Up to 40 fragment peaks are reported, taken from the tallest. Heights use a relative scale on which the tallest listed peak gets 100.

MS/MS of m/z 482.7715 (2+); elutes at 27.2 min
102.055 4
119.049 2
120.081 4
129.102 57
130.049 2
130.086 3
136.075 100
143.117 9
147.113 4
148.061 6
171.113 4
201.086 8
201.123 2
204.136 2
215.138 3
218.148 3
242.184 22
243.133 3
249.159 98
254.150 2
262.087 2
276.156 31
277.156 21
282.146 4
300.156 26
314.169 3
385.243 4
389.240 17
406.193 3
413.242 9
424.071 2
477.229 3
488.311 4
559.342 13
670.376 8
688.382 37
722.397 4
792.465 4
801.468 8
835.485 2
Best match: YIEAVLKE
Confidence in the match: confident, 99%
Modified residues: none; Calculated monoisotopic mass: 963.5277 Da; Error: +0.8 ppm; Explained intensity: 82%; Bond coverage: 7 of 7; Protein: Na(+)/H(+) antiporter subunit D (mrpD, O05229); Neutral mass: 963.528 Da; Residues whose order the peaks leave open: none
Peak annotations:
148.061 y1+
276.156 y2+
389.240 y3+
488.311 y4+
559.342 y5+
688.382 y6+
801.468 y7+
277.156 b2+
406.193 b3+
477.229 b4+
130.049 y1-H2O+
670.376 y6-H2O+
249.159 a2+
143.117 internal AV-CO
171.113 internal AV
201.086 internal EA
215.138 internal IE-CO
242.184 internal LK
243.133 internal IE
282.146 internal EAV-H2O
300.156 internal EAV
314.169 internal IEA
413.242 internal IEAV
102.055 E immonium
136.075 Y immonium

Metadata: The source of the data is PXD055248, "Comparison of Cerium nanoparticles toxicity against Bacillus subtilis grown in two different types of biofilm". The sample was prepared from Bacillus subtilis. Sample conditions: strain: NCIB3610. enzyme=trypsin. Spectra from Q Exactive.